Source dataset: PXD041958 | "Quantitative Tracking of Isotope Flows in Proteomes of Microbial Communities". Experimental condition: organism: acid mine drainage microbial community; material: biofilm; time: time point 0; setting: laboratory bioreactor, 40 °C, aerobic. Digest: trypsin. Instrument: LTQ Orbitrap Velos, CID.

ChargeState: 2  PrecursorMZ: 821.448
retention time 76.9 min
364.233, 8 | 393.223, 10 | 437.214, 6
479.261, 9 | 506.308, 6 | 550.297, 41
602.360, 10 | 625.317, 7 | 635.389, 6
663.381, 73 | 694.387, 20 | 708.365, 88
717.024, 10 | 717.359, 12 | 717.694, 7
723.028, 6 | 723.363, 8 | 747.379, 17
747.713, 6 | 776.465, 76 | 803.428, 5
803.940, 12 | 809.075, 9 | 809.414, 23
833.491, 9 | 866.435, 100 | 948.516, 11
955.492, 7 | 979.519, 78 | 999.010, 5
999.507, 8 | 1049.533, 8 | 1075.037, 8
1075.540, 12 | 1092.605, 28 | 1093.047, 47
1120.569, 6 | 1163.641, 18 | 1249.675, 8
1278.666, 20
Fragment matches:
393.223,y3
506.308,y4
694.387,y6
809.414,y7
866.435,y8
979.519,y9
1092.605,y10
1163.641,y11
1278.666,y12
708.365,y13²⁺
364.233,b3
479.261,b4
550.297,b5
663.381,b6
776.465,b7
833.491,b8
948.516,b9
1249.675,b12
635.389,a6
437.214,int LHDA
Suggested sequence: LLHDAIIGDSTLFAR
ID confidence: confident
Next best: -
Monoisotopic mass: 1640.8886 Da
Share of listed intensity explained: 75%
Bond coverage: 10 of 14
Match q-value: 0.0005
Precursor neutral mass: 1640.881 Da
Order not fixed by the main ion series: S10-T11, F13-R15